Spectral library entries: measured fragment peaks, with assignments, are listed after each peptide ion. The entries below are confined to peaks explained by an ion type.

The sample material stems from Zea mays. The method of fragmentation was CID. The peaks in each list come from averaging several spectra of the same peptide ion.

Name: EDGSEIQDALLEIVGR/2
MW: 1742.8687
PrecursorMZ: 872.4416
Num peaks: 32
232.136 18 y2
331.203 39 y3
371.113 19 b4-H2O
389.123 19 b4
444.285 48 y4
490.170 9 a5
500.154 60 b5-H2O
518.164 59 b5
573.326 76 y5
603.252 29 a6
613.236 44 b6-H2O
631.247 62 b6
686.409 86 y6
741.294 15 b7-H2O
750.395 11 y14²⁺
759.305 33 b7
799.492 63 y7
856.321 13 b8-H2O
863.423 26 parent-H2O²⁺
870.529 52 y8
874.330 23 b8
927.357 24 b9-H2O
945.366 25 b9
985.554 86 y9
1040.438 16 b10-H2O
1058.450 23 b10
1096.585 11 y10-NH3
1113.610 100 y10
1171.531 11 b11
1226.694 32 y11
1300.573 8 b12
1355.735 8 y12
Est. probability: 0.99

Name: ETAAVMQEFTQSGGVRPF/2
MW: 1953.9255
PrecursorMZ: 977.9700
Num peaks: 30
263.134 22 y2
284.119 35 b3-H2O
302.128 28 b3
355.154 31 b4-H2O
373.165 71 b4
419.234 75 y3
444.237 30 a5
454.223 46 b5-H2O
472.233 100 b5
518.300 18 y4
575.321 34 y5
585.260 33 b6-H2O
603.273 53 b6
632.342 64 y6
713.318 16 b7-H2O
719.373 100 y7
731.329 40 b7
842.360 23 b8-H2O
846.892 27 b16²⁺
847.430 65 y8
860.370 48 b8
948.476 89 y9
968.953 20 parent-H2O²⁺
969.447 31 parent-NH3²⁺
1007.437 28 b9
1095.546 72 y10
1108.480 15 b10
1224.586 56 y11
1352.644 43 y12
1483.681 35 y13
Est. probability: 0.99

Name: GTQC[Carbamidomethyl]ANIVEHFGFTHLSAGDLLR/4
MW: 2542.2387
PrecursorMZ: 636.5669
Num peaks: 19
401.280 13 y3
573.328 20 y5
600.305 17 y16³⁺
632.056 22 parent-H2O⁴⁺
632.306 24 parent-NH3⁴⁺
643.836 15 y12²⁺
644.358 30 y6
676.012 19 y18³⁺
699.692 35 y19³⁺
717.370 23 y13²⁺
731.394 100 y7
753.033 45 y20³⁺
785.898 26 y14²⁺
795.718 16 y21³⁺
844.477 42 y8
850.420 30 y15²⁺
899.953 30 y16²⁺
956.497 11 y17²⁺
1013.515 13 y18²⁺
Est. probability: 0.99

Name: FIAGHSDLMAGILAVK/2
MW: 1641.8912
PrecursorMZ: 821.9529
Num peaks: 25
246.175 17 y2
430.298 28 y4
498.273 29 a5
526.270 36 b5
550.756 25 b11²⁺
600.395 16 y6
607.294 27 b12²⁺
613.300 25 b6
627.838 33 y12²⁺
656.346 36 y13²⁺
663.838 22 b13²⁺
664.337 28 b13²⁺ iso1
671.438 30 y7
691.867 100 y14²⁺
728.323 18 b7
748.405 19 y15²⁺
802.473 20 y8
812.935 39 parent-H2O²⁺
841.411 21 b8
915.555 21 y9
1030.584 22 y10
1043.483 13 b10
1100.508 26 b11
1117.612 42 y11
1213.583 22 b12
Est. probability: 0.99